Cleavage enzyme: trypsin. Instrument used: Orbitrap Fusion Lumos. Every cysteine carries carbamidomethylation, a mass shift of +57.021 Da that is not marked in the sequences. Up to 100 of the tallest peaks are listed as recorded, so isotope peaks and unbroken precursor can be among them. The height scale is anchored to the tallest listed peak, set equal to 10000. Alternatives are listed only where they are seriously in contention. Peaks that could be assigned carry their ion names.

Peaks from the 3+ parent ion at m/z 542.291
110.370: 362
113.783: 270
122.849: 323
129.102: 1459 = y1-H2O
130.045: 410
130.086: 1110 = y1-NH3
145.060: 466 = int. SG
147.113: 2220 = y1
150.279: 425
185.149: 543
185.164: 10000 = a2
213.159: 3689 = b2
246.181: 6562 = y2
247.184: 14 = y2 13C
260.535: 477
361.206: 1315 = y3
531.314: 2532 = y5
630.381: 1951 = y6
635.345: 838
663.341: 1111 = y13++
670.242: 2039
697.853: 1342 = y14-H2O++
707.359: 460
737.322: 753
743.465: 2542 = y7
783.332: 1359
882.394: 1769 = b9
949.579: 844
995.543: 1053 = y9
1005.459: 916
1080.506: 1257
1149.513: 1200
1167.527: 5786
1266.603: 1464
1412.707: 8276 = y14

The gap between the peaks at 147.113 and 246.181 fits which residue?
Spacing 99.068 -> valine (V), residue mass 99.068.

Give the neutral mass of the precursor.
M = (m/z − 1.00728) × 3 = 1623.851 Da.

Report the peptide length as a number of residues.
Residue count: 16.

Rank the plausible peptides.
  IVSGGTDN(deam)HLVAVDVK, 95%

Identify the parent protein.
Serine hydroxymethyltransferase (glyA, P66803), residues 303 to 318.

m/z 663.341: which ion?
The signal at m/z 663.341 corresponds to y13++, namely the last 13 residues (GGTDNHLVAVDVK), charge 2+.

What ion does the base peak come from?
What appears at m/z 185.164 is a2, namely the first 2 residues (IV), charge 1+, minus CO.

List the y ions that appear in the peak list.
y1, y2, y3, y5, y6, y7, y9, y13 and y14.